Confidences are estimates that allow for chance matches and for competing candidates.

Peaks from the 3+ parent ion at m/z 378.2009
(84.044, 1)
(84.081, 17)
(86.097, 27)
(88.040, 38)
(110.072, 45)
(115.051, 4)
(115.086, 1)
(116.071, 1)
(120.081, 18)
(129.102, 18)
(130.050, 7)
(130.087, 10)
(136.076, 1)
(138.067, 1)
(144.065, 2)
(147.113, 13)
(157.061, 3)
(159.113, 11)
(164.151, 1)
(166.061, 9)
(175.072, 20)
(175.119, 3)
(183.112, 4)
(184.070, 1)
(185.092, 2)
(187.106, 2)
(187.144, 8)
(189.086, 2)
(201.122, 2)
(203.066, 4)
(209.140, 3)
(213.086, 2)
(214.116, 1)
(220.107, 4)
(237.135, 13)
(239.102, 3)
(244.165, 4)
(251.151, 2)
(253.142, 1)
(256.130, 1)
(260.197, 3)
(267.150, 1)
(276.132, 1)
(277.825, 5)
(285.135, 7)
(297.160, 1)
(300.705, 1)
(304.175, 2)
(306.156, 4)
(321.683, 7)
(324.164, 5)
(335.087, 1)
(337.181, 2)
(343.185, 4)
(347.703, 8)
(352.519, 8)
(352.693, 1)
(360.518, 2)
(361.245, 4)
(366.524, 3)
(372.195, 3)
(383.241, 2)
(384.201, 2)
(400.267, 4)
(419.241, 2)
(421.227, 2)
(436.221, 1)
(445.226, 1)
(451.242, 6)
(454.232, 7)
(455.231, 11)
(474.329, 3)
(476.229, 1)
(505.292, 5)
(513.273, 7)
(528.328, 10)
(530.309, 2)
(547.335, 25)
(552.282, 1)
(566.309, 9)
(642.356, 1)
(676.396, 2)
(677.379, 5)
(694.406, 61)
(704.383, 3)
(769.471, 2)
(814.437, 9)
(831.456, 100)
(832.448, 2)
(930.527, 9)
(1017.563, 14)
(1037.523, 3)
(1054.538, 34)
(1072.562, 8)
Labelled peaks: {"147.113": "y1 +K", "244.165": "y2 +P", "400.267": "y3 +R", "547.335": "y4 +F", "694.406": "y5 +F", "347.703": "y5^2", "831.456": "y6 +H", "277.825": "y6^3", "930.527": "y7 +V", "1017.563": "y8 +S", "203.066": "b2 +DS", "445.226": "b7^2", "129.102": "y1-H2O", "130.087": "y1-NH3", "383.241": "y3-NH3", "530.309": "y4-NH3", "677.379": "y5-NH3", "814.437": "y6-NH3", "436.221": "b7-H2O^2", "88.040": "a1", "175.072": "a2", "372.195": "prec-H2O^3", "159.113": "int SV-CO", "187.106": "int SV", "209.140": "int VH-CO", "237.135": "int VH", "285.135": "int HF", "304.175": "int FR", "306.156": "int SVH-H2O", "324.164": "int SVH", "384.201": "int VHF", "451.242": "int FFR", "84.081": "immonium K-NH3", "110.072": "immonium H", "120.081": "immonium F"}
Ranking:
- DSVHFFRPK: 99%
Precursor mass error: -1.5 ppm
Explained intensity: 67%
Bond coverage: 8 of 8
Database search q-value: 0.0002
Organism: Homo sapiens
Precursor neutral mass: 1131.581 Da

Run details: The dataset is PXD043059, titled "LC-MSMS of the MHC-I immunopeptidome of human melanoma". The sample derives from Homo sapiens. Experimental condition: extract: MHC class I immunoprecipitated peptides. The peptides went into the measurement without being digested by a protease. Instrument for these spectra: orbitrap.